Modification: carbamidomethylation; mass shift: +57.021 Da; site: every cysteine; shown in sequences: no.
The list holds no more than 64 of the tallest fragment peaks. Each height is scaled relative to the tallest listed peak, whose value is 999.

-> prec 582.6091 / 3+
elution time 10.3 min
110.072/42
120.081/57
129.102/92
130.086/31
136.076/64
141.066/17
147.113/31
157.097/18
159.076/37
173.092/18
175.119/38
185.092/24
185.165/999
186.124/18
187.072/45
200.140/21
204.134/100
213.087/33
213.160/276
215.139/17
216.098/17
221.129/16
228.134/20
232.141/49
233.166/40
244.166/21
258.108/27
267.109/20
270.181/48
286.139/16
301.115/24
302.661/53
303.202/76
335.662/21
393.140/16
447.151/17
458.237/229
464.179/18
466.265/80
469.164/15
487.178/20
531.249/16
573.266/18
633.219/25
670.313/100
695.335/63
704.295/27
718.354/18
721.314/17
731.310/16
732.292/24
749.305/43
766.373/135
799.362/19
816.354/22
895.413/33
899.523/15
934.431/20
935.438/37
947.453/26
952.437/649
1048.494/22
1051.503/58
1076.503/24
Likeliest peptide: IFGREDTQEPDPEGR
How sure: near certain
Not ruled out: none
PTMs: none
Molecular formula: C73H112N22O28
Calculated mass: 1744.8016 Da
Mass error: +2.2 ppm
Explained intensity: 15%
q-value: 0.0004
From protein: Thylakoid lumenal 29 kDa protein, chloroplastic (LOC100831503, I1J1F2)
Taxon: Brachypodium distachyon
Order taken from the database: I1-D6, T7-Q8, P12-E13
Fragment assignments:
- immonium F, 120.081
- y1, 175.119
- y2, 232.141
- a2, 233.166
- y6 2+, 335.662
- y4, 458.237
- y5, 573.266
- y6, 670.313
- b6, 718.354
- y7, 799.362
- b8, 947.453
- b9, 1076.503
Further peaks fit a co-eluting peptide: LVGEANDYVGK, charge 2, m/z 582.80; its peaks: y1 147.113, y2 204.134, b2 213.160, b3 270.181, y3 303.202, y4 466.265, y6 695.335, y7 766.373, y8 895.413, y9 952.437, y10 1051.503

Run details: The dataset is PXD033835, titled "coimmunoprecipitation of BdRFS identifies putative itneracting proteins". Taxonomy: Brachypodium distachyon. Protease used: trypsin. Instrument used: Q Exactive HF. Fragmentation used: HCD.